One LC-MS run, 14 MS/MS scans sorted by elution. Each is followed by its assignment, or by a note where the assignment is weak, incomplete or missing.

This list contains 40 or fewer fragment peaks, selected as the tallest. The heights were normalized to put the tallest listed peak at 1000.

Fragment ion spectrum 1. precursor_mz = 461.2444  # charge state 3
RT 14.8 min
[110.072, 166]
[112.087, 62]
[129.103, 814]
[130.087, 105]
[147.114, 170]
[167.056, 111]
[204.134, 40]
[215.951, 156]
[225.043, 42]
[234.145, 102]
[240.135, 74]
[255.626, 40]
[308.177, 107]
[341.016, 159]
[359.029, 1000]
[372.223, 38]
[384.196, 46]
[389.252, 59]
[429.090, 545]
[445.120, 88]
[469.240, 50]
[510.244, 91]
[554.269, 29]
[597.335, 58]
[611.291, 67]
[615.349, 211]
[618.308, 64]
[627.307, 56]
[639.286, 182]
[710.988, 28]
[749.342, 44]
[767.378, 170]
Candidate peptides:
- RHSEEKPEGGKK, very strong, 99%
Bond coverage: 6 of 11
Taxon: Mus musculus
What each peak is:
[110.072, 166] immonium H
[112.087, 62] immonium R-NH3
[129.103, 814] y1-H2O
[130.087, 105] y1-NH3
[147.114, 170] y1
[167.056, 111] ?
[204.134, 40] ?
[215.951, 156] ?
[225.043, 42] ?
[234.145, 102] ?
[240.135, 74] ?
[255.626, 40] b4++
[308.177, 107] y6++
[341.016, 159] ?
[359.029, 1000] ?
[372.223, 38] y7++
[384.196, 46] b6++
[389.252, 59] y4
[429.090, 545] ?
[445.120, 88] ?
[469.240, 50] internal-PEGGK
[510.244, 91] b4
[554.269, 29] b10++
[597.335, 58] y6-H2O
[611.291, 67] a5
[615.349, 211] y6
[618.308, 64] b11++
[627.307, 56] ?
[639.286, 182] b5
[710.988, 28] ?
[749.342, 44] ?
[767.378, 170] b6

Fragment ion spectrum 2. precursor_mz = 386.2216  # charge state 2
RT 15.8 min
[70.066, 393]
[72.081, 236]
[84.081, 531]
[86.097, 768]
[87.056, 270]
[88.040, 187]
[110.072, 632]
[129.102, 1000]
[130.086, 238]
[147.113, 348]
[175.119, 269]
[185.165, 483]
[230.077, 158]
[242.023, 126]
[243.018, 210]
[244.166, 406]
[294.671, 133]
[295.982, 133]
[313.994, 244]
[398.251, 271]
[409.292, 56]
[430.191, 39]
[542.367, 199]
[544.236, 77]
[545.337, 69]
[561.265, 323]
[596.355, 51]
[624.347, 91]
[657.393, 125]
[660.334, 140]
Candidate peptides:
- NDGLKPK, strong, 95%
Bond coverage: 4 of 6
Taxon: Mus musculus
What each peak is:
[70.066, 393] immonium P
[72.081, 236] ?
[84.081, 531] immonium K-NH3
[86.097, 768] immonium L/I
[87.056, 270] a1
[88.040, 187] immonium D
[110.072, 632] ?
[129.102, 1000] y1-H2O
[130.086, 238] y1-NH3
[147.113, 348] y1
[175.119, 269] ?
[185.165, 483] ?
[230.077, 158] b2
[242.023, 126] ?
[243.018, 210] ?
[244.166, 406] y2
[294.671, 133] ?
[295.982, 133] ?
[313.994, 244] ?
[398.251, 271] ?
[409.292, 56] ?
[430.191, 39] ?
[542.367, 199] y5
[544.236, 77] ?
[545.337, 69] ?
[561.265, 323] ?
[596.355, 51] ?
[624.347, 91] ?
[657.393, 125] y6
[660.334, 140] ?

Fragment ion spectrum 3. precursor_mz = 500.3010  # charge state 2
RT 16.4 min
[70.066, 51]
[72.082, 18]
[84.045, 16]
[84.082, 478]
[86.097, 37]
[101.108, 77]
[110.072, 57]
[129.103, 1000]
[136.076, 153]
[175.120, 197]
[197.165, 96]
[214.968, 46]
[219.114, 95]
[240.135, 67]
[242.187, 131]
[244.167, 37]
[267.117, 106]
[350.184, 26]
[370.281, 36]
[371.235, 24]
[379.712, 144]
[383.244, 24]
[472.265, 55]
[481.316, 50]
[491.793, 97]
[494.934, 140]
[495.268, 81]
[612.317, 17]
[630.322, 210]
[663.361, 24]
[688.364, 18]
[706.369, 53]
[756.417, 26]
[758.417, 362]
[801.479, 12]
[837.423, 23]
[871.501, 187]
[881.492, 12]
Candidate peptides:
- KLKEPTQR, strong, 95%
Bond coverage: 4 of 7
Taxon: Mus musculus
What each peak is:
[70.066, 51] immonium P
[72.082, 18] ?
[84.045, 16] immonium E-H2O
[84.082, 478] immonium K-NH3
[86.097, 37] immonium L/I
[101.108, 77] a1
[110.072, 57] ?
[129.103, 1000] ?
[136.076, 153] ?
[175.120, 197] y1
[197.165, 96] ?
[214.968, 46] ?
[219.114, 95] ?
[240.135, 67] ?
[242.187, 131] b2
[244.167, 37] ?
[267.117, 106] ?
[350.184, 26] ?
[370.281, 36] b3
[371.235, 24] ?
[379.712, 144] y6++
[383.244, 24] ?
[472.265, 55] ?
[481.316, 50] b4-H2O
[491.793, 97] precursor-NH3++
[494.934, 140] ?
[495.268, 81] ?
[612.317, 17] y5-H2O
[630.322, 210] y5
[663.361, 24] ?
[688.364, 18] ?
[706.369, 53] ?
[756.417, 26] ?
[758.417, 362] y6
[801.479, 12] ?
[837.423, 23] ?
[871.501, 187] y7
[881.492, 12] ?

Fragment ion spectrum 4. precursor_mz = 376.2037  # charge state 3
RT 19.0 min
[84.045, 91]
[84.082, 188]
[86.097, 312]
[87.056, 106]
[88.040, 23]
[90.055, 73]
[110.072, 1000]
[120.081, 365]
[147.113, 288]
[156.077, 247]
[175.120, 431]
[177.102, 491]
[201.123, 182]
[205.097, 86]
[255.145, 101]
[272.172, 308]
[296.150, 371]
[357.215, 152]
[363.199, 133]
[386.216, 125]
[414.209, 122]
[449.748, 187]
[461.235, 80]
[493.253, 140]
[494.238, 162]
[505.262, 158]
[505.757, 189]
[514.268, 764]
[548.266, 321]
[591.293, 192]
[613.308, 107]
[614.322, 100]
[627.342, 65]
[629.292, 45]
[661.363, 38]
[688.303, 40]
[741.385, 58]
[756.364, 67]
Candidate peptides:
- VERIENNPR, very strong, 99%
Bond coverage: 7 of 8
Taxon: Mus musculus
What each peak is:
[84.045, 91] immonium E-H2O
[84.082, 188] ?
[86.097, 312] immonium L/I
[87.056, 106] immonium N
[88.040, 23] ?
[90.055, 73] ?
[110.072, 1000] ?
[120.081, 365] ?
[147.113, 288] ?
[156.077, 247] ?
[175.120, 431] y1
[177.102, 491] ?
[201.123, 182] a2
[205.097, 86] ?
[255.145, 101] y2-NH3
[272.172, 308] y2
[296.150, 371] ?
[357.215, 152] ?
[363.199, 133] ?
[386.216, 125] y3
[414.209, 122] ?
[449.748, 187] y7++
[461.235, 80] ?
[493.253, 140] ?
[494.238, 162] ?
[505.262, 158] y8-H2O++
[505.757, 189] y8-NH3++
[514.268, 764] y8++
[548.266, 321] ?
[591.293, 192] ?
[613.308, 107] ?
[614.322, 100] ?
[627.342, 65] b5
[629.292, 45] y5
[661.363, 38] ?
[688.303, 40] ?
[741.385, 58] b6
[756.364, 67] ?

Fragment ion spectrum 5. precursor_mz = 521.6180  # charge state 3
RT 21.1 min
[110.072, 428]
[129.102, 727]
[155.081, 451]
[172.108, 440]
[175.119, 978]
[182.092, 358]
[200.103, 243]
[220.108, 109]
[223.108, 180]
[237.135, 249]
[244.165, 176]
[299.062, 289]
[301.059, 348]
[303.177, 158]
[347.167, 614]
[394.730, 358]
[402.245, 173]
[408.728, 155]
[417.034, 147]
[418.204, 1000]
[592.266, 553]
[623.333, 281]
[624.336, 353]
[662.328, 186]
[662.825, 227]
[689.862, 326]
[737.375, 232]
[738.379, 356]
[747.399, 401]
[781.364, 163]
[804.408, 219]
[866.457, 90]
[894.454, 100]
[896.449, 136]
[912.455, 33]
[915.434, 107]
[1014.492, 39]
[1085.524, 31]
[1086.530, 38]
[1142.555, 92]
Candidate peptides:
- ALPRGSPHSDLKER, weak, 60%
What each peak is:
[110.072, 428] immonium H
[129.102, 727] ?
[155.081, 451] ?
[172.108, 440] ?
[175.119, 978] y1
[182.092, 358] ?
[200.103, 243] ?
[220.108, 109] ?
[223.108, 180] ?
[237.135, 249] ?
[244.165, 176] ?
[299.062, 289] ?
[301.059, 348] ?
[303.177, 158] ?
[347.167, 614] ?
[394.730, 358] ?
[402.245, 173] ?
[408.728, 155] b8++
[417.034, 147] ?
[418.204, 1000] ?
[592.266, 553] ?
[623.333, 281] ?
[624.336, 353] ?
[662.328, 186] ?
[662.825, 227] ?
[689.862, 326] y12++
[737.375, 232] ?
[738.379, 356] ?
[747.399, 401] y6
[781.364, 163] ?
[804.408, 219] ?
[866.457, 90] y7-H2O
[894.454, 100] ?
[896.449, 136] ?
[912.455, 33] ?
[915.434, 107] ?
[1014.492, 39] ?
[1085.524, 31] ?
[1086.530, 38] ?
[1142.555, 92] ?

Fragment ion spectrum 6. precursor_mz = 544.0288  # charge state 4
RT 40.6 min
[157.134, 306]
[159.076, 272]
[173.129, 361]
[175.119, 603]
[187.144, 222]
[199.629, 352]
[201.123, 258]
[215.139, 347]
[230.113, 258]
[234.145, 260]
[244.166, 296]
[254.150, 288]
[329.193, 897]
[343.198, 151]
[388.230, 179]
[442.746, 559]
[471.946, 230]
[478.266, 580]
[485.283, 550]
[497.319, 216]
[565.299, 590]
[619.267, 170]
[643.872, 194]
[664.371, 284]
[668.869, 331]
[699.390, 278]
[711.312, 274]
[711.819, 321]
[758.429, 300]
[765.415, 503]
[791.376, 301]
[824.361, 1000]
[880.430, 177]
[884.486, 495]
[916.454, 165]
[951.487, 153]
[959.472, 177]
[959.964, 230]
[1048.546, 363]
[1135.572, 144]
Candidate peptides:
- AALSAAAAHHHSPWTVSPFSK, very strong, 99%
Bond coverage: 11 of 20
Taxon: Mus musculus
What each peak is:
[157.134, 306] ?
[159.076, 272] ?
[173.129, 361] ?
[175.119, 603] ?
[187.144, 222] ?
[199.629, 352] ?
[201.123, 258] ?
[215.139, 347] ?
[230.113, 258] internal-SAA
[234.145, 260] y2
[244.166, 296] ?
[254.150, 288] ?
[329.193, 897] ?
[343.198, 151] b4
[388.230, 179] ?
[442.746, 559] ?
[471.946, 230] ?
[478.266, 580] y4
[485.283, 550] ?
[497.319, 216] ?
[565.299, 590] y5
[619.267, 170] ?
[643.872, 194] ?
[664.371, 284] y6
[668.869, 331] ?
[699.390, 278] ?
[711.312, 274] ?
[711.819, 321] ?
[758.429, 300] ?
[765.415, 503] y7
[791.376, 301] ?
[824.361, 1000] ?
[880.430, 177] y16++
[884.486, 495] ?
[916.454, 165] ?
[951.487, 153] y8
[959.472, 177] y18++
[959.964, 230] ?
[1048.546, 363] y9
[1135.572, 144] y10

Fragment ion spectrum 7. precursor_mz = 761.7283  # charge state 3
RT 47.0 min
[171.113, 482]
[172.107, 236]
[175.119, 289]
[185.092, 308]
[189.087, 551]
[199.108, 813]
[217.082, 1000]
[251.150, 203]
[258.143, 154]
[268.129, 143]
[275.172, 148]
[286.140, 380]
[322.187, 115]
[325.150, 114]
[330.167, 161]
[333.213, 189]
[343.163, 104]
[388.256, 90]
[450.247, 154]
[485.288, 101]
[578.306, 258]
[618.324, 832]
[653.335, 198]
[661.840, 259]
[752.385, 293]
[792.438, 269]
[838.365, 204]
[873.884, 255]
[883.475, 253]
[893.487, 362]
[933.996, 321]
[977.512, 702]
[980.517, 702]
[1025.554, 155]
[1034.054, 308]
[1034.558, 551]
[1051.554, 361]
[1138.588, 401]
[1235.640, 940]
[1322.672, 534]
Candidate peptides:
- SELSTNNSLFRPPVESHIQK, strong, 90%
Bond coverage: 7 of 19
Taxon: Mus musculus
What each peak is:
[171.113, 482] ?
[172.107, 236] ?
[175.119, 289] ?
[185.092, 308] ?
[189.087, 551] a2
[199.108, 813] ?
[217.082, 1000] b2
[251.150, 203] ?
[258.143, 154] y2-NH3
[268.129, 143] ?
[275.172, 148] y2
[286.140, 380] ?
[322.187, 115] ?
[325.150, 114] ?
[330.167, 161] b3
[333.213, 189] ?
[343.163, 104] ?
[388.256, 90] y3
[450.247, 154] ?
[485.288, 101] ?
[578.306, 258] ?
[618.324, 832] ?
[653.335, 198] ?
[661.840, 259] ?
[752.385, 293] ?
[792.438, 269] ?
[838.365, 204] ?
[873.884, 255] ?
[883.475, 253] y15++
[893.487, 362] ?
[933.996, 321] y16++
[977.512, 702] y17++
[980.517, 702] ?
[1025.554, 155] ?
[1034.054, 308] y18++
[1034.558, 551] y9
[1051.554, 361] ?
[1138.588, 401] ?
[1235.640, 940] ?
[1322.672, 534] ?
Likely co-fragmented peptide: TPSPSASTTLQQFR, charge 2, m/z 760.89; its peaks: y1 175.119, b2 199.108, b3 286.140, y2 322.187, y3 450.247, y4 578.306, y6 792.438, y7 893.487, y8 980.517, y9 1051.554, y10 1138.588, y11 1235.640, y12 1322.672

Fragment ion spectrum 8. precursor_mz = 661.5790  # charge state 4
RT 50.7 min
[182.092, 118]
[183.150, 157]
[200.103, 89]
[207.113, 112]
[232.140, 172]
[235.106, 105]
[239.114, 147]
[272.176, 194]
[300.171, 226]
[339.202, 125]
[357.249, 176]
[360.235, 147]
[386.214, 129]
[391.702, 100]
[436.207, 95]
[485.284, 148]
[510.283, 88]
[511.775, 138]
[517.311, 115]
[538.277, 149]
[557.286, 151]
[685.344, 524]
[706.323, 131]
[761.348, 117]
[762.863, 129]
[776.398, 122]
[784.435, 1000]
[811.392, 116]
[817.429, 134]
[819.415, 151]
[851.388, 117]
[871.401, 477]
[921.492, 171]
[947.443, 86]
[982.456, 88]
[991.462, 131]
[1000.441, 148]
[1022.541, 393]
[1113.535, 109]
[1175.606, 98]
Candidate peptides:
- MRTPAQPLQVSSSFLEPNHSSSSR, strong, 90%
Bond coverage: 7 of 23
Taxon: Mus musculus
What each peak is:
[182.092, 118] ?
[183.150, 157] ?
[200.103, 89] ?
[207.113, 112] ?
[232.140, 172] ?
[235.106, 105] ?
[239.114, 147] ?
[272.176, 194] ?
[300.171, 226] ?
[339.202, 125] internal-QPL
[357.249, 176] ?
[360.235, 147] ?
[386.214, 129] ?
[391.702, 100] b7++
[436.207, 95] ?
[485.284, 148] ?
[510.283, 88] ?
[511.775, 138] ?
[517.311, 115] ?
[538.277, 149] ?
[557.286, 151] b5
[685.344, 524] b6
[706.323, 131] ?
[761.348, 117] y14++
[762.863, 129] ?
[776.398, 122] ?
[784.435, 1000] ?
[811.392, 116] ?
[817.429, 134] ?
[819.415, 151] ?
[851.388, 117] ?
[871.401, 477] y8
[921.492, 171] ?
[947.443, 86] ?
[982.456, 88] ?
[991.462, 131] ?
[1000.441, 148] y9
[1022.541, 393] ?
[1113.535, 109] y10
[1175.606, 98] ?

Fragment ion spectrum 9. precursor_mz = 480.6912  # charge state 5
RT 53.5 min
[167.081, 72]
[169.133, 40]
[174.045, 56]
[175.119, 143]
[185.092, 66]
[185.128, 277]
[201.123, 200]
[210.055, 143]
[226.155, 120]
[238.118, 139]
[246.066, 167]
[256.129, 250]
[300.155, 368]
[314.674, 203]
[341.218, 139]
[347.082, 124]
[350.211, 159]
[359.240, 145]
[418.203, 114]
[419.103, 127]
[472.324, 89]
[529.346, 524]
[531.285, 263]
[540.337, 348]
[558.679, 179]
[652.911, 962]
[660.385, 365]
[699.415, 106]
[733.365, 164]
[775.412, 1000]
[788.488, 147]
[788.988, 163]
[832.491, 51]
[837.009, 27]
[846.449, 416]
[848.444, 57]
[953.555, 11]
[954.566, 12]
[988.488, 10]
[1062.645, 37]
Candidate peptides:
- SSSRLPVPSAIPKPATRVPLIGR, strong, 90%
Bond coverage: 8 of 22
Taxon: Mus musculus
What each peak is:
[167.081, 72] ?
[169.133, 40] ?
[174.045, 56] ?
[175.119, 143] y1
[185.092, 66] ?
[185.128, 277] ?
[201.123, 200] ?
[210.055, 143] ?
[226.155, 120] ?
[238.118, 139] internal-PSA-H2O
[246.066, 167] ?
[256.129, 250] internal-PSA
[300.155, 368] ?
[314.674, 203] b6++
[341.218, 139] ?
[347.082, 124] ?
[350.211, 159] ?
[359.240, 145] ?
[418.203, 114] b4
[419.103, 127] ?
[472.324, 89] ?
[529.346, 524] ?
[531.285, 263] b5
[540.337, 348] y10++
[558.679, 179] ?
[652.911, 962] y12++
[660.385, 365] ?
[699.415, 106] ?
[733.365, 164] ?
[775.412, 1000] ?
[788.488, 147] y15++
[788.988, 163] y15++ iso1
[832.491, 51] ?
[837.009, 27] y16++
[846.449, 416] ?
[848.444, 57] ?
[953.555, 11] ?
[954.566, 12] ?
[988.488, 10] ?
[1062.645, 37] y10-NH3
Likely co-fragmented peptide: LADMGIAIR, charge 2, m/z 480.27; its peaks: b2 185.128, b3 300.155, y3 359.240, y4 472.324, y5 529.346, y6 660.385, y7 775.412, y8 846.449

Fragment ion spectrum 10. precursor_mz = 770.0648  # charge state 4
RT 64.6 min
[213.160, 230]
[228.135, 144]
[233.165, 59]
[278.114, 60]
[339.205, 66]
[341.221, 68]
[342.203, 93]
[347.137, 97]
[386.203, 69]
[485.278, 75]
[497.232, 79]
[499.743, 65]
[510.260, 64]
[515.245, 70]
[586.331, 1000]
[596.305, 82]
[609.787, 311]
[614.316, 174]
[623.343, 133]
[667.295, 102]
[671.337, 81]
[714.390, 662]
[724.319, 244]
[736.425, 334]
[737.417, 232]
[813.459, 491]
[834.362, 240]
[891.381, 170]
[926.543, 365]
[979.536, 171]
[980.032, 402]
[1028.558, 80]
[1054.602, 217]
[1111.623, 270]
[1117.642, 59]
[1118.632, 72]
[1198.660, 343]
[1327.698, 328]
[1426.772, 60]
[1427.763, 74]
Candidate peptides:
- GAYGGGYGGYDDYNGYNDGYGFGSDRFGR, weak, 60%
What each peak is:
[213.160, 230] ?
[228.135, 144] ?
[233.165, 59] ?
[278.114, 60] ?
[339.205, 66] ?
[341.221, 68] ?
[342.203, 93] ?
[347.137, 97] ?
[386.203, 69] ?
[485.278, 75] ?
[497.232, 79] ?
[499.743, 65] y9++
[510.260, 64] ?
[515.245, 70] ?
[586.331, 1000] ?
[596.305, 82] ?
[609.787, 311] y11++
[614.316, 174] ?
[623.343, 133] ?
[667.295, 102] y12++
[671.337, 81] ?
[714.390, 662] ?
[724.319, 244] y13++
[736.425, 334] ?
[737.417, 232] ?
[813.459, 491] ?
[834.362, 240] y15++
[891.381, 170] y16++
[926.543, 365] ?
[979.536, 171] ?
[980.032, 402] ?
[1028.558, 80] ?
[1054.602, 217] ?
[1111.623, 270] ?
[1117.642, 59] ?
[1118.632, 72] ?
[1198.660, 343] ?
[1327.698, 328] ?
[1426.772, 60] ?
[1427.763, 74] ?

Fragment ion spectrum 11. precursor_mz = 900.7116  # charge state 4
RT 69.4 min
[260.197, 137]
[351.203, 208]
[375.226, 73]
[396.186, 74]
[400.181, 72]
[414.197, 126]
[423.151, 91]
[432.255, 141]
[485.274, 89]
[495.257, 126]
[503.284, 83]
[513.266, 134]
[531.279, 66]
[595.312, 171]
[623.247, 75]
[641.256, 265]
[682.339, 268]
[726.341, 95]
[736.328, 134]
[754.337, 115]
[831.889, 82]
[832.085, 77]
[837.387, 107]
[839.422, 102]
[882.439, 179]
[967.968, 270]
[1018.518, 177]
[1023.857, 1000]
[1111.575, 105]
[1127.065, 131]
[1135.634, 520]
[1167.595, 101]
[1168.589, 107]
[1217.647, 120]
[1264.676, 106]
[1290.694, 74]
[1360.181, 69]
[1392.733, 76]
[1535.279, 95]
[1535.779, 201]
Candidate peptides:
- VGSSSLPSSSMFVLGRTEEKQQEPVTSTSLVFGK, weak, 60%
What each peak is:
[260.197, 137] ?
[351.203, 208] y3
[375.226, 73] ?
[396.186, 74] ?
[400.181, 72] b5-H2O
[414.197, 126] ?
[423.151, 91] ?
[432.255, 141] ?
[485.274, 89] ?
[495.257, 126] ?
[503.284, 83] a6
[513.266, 134] b6-H2O
[531.279, 66] b6
[595.312, 171] ?
[623.247, 75] ?
[641.256, 265] ?
[682.339, 268] ?
[726.341, 95] ?
[736.328, 134] ?
[754.337, 115] ?
[831.889, 82] ?
[832.085, 77] ?
[837.387, 107] ?
[839.422, 102] ?
[882.439, 179] ?
[967.968, 270] b19-NH3++
[1018.518, 177] ?
[1023.857, 1000] y28+++
[1111.575, 105] ?
[1127.065, 131] ?
[1135.634, 520] y11
[1167.595, 101] y33+++
[1168.589, 107] b22++
[1217.647, 120] ?
[1264.676, 106] y12
[1290.694, 74] y23++
[1360.181, 69] ?
[1392.733, 76] y13
[1535.279, 95] y28++
[1535.779, 201] y28++ iso1

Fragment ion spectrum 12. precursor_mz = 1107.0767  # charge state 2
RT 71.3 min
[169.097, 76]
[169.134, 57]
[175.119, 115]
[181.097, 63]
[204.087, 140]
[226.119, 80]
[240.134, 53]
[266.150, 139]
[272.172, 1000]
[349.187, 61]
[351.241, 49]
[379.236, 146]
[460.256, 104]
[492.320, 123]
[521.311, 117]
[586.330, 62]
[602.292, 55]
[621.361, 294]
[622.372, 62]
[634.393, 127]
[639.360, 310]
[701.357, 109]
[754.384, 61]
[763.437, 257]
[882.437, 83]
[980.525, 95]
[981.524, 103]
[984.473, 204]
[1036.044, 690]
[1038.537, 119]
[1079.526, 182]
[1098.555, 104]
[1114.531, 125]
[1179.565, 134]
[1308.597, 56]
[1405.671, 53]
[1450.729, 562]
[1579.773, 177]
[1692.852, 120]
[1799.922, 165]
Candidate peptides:
- AAPPALLEPLQQPADVSQDPR, very strong, 99%
Bond coverage: 10 of 20
Taxon: Mus musculus
What each peak is:
[169.097, 76] internal-AP
[169.134, 57] ?
[175.119, 115] y1
[181.097, 63] ?
[204.087, 140] ?
[226.119, 80] internal-QP
[240.134, 53] b3
[266.150, 139] internal-APP
[272.172, 1000] y2
[349.187, 61] ?
[351.241, 49] ?
[379.236, 146] internal-PPAL
[460.256, 104] ?
[492.320, 123] internal-PPALL
[521.311, 117] b6
[586.330, 62] ?
[602.292, 55] y5
[621.361, 294] internal-PPALLE
[622.372, 62] ?
[634.393, 127] b7
[639.360, 310] ?
[701.357, 109] y6
[754.384, 61] ?
[763.437, 257] b8
[882.437, 83] ?
[980.525, 95] ?
[981.524, 103] ?
[984.473, 204] y9
[1036.044, 690] y19++
[1038.537, 119] ?
[1079.526, 182] ?
[1098.555, 104] ?
[1114.531, 125] ?
[1179.565, 134] ?
[1308.597, 56] ?
[1405.671, 53] ?
[1450.729, 562] y13
[1579.773, 177] y14
[1692.852, 120] y15
[1799.922, 165] ?

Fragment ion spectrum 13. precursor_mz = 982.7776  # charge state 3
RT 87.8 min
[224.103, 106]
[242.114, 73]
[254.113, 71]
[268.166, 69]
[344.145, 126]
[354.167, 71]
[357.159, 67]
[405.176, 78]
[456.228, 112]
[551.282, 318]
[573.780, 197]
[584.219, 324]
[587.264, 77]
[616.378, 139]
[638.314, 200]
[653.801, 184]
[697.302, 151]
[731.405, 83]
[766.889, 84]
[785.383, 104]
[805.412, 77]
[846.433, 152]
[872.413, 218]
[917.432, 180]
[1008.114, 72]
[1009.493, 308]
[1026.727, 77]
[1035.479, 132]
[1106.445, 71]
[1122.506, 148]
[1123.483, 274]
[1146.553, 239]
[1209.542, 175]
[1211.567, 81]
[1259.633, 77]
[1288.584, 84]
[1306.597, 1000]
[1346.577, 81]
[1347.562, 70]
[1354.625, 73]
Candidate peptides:
- GMPAVMMQNYPGSYLPSSYSFSPYGSK, strong, 90%
Bond coverage: 12 of 26
What each peak is:
[224.103, 106] internal-PGS-H2O
[242.114, 73] internal-PGS
[254.113, 71] ?
[268.166, 69] internal-PAV
[344.145, 126] ?
[354.167, 71] ?
[357.159, 67] b4
[405.176, 78] internal-YPGS
[456.228, 112] b5
[551.282, 318] y5
[573.780, 197] ?
[584.219, 324] ?
[587.264, 77] b6
[616.378, 139] ?
[638.314, 200] y6
[653.801, 184] y12++
[697.302, 151] ?
[731.405, 83] ?
[766.889, 84] ?
[785.383, 104] y7
[805.412, 77] ?
[846.433, 152] ?
[872.413, 218] y8
[917.432, 180] ?
[1008.114, 72] ?
[1009.493, 308] ?
[1026.727, 77] ?
[1035.479, 132] y9
[1106.445, 71] b10-NH3
[1122.506, 148] y10
[1123.483, 274] b10
[1146.553, 239] ?
[1209.542, 175] y11
[1211.567, 81] ?
[1259.633, 77] ?
[1288.584, 84] y12-H2O
[1306.597, 1000] y12
[1346.577, 81] b13-H2O
[1347.562, 70] b13-NH3
[1354.625, 73] ?

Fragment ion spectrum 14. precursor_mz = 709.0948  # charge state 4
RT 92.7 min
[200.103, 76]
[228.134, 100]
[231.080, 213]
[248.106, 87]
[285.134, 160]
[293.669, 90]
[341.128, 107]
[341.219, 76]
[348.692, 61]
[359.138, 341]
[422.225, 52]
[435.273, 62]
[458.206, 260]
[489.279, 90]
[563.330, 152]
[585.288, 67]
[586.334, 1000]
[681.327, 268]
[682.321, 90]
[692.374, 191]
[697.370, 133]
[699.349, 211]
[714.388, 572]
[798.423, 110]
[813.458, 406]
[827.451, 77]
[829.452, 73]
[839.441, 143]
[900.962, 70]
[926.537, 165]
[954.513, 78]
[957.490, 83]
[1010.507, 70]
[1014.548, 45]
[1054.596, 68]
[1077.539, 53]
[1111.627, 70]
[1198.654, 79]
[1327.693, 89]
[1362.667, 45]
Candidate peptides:
- FHLDLTHPVEDGIFDSGNFEQFLR, strong, 90%
Bond coverage: 7 of 23
Taxon: Mus musculus
What each peak is:
[200.103, 76] ?
[228.134, 100] ?
[231.080, 213] ?
[248.106, 87] ?
[285.134, 160] b2
[293.669, 90] ?
[341.128, 107] ?
[341.219, 76] ?
[348.692, 61] ?
[359.138, 341] ?
[422.225, 52] ?
[435.273, 62] y3
[458.206, 260] ?
[489.279, 90] ?
[563.330, 152] y4
[585.288, 67] ?
[586.334, 1000] ?
[681.327, 268] b12++
[682.321, 90] ?
[692.374, 191] y5
[697.370, 133] ?
[699.349, 211] ?
[714.388, 572] ?
[798.423, 110] ?
[813.458, 406] ?
[827.451, 77] ?
[829.452, 73] ?
[839.441, 143] y6
[900.962, 70] ?
[926.537, 165] ?
[954.513, 78] ?
[957.490, 83] ?
[1010.507, 70] y8
[1014.548, 45] ?
[1054.596, 68] ?
[1077.539, 53] ?
[1111.627, 70] ?
[1198.654, 79] ?
[1327.693, 89] ?
[1362.667, 45] ?

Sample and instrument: The sample was prepared from Mus musculus. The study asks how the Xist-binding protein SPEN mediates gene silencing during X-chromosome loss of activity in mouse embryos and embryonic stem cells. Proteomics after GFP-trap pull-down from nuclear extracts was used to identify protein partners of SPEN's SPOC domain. Nuclear extracts from 50 million cells, sonication and Benzonase digestion, overnight GFP-trap magnetic agarose immunoprecipitation, five washes. Recorded for this sample: material: nuclear extract; extract: GFP-trap immunoprecipitate. Digestion enzyme: trypsin. These are HCD spectra acquired on Q Exactive HF-X.